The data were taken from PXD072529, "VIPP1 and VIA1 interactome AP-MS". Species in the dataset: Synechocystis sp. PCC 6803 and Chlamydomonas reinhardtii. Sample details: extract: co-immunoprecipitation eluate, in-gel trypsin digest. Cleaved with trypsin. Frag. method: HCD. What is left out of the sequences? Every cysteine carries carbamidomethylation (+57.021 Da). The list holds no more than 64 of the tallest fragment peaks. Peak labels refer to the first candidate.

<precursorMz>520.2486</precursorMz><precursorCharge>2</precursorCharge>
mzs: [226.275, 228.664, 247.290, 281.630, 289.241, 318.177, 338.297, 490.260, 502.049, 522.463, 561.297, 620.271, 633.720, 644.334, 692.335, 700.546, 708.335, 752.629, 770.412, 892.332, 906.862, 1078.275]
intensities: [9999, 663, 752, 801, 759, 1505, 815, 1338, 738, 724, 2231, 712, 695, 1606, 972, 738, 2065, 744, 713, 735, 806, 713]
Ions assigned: {"y4": 318.177, "y6 +TA": 490.260, "y7 +A": 561.297, "y8 +M(ox)": 708.335, "y8-CH4SO": 644.334}
Candidate: MSIM(ox)ATAGGGK 80% / M(ox)SIMATAGGGK 10%